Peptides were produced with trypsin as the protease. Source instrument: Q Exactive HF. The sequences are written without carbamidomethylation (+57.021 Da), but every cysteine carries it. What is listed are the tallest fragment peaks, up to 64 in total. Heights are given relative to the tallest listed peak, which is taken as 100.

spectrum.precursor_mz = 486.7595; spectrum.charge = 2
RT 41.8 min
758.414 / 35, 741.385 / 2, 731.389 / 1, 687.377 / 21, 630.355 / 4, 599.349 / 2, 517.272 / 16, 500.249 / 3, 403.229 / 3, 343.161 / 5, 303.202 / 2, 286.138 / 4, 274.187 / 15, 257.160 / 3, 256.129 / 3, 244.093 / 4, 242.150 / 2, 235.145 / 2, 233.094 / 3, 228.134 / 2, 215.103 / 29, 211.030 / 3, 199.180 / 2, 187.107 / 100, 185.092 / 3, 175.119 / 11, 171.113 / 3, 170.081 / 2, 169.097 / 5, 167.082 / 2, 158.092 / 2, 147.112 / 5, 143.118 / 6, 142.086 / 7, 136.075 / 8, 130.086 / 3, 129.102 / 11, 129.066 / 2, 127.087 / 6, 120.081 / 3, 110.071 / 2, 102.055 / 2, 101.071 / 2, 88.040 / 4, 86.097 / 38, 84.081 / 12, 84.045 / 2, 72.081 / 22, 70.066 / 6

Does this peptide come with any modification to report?
No, none.

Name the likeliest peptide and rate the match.
  DVAGINEVR, confident, 99%

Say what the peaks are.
{"175.12": "y1", "274.19": "y2", "403.23": "y3", "517.27": "y4", "630.36": "y5", "687.38": "y6", "758.41": "y7", "215.10": "b2", "286.14": "b3", "343.16": "b4", "158.09": "y1-NH3", "257.16": "y2-NH3", "500.25": "y4-NH3", "741.39": "y7-NH3", "88.04": "a1", "187.11": "a2", "101.07": "AG-CO internal", "129.07": "AG internal", "143.12": "VA-CO internal", "171.11": "VA internal", "228.13": "IN internal", "242.15": "AGI internal", "244.09": "NE internal", "72.08": "V immonium", "84.05": "E-H2O immonium", "86.10": "L/I immonium", "102.06": "E immonium"}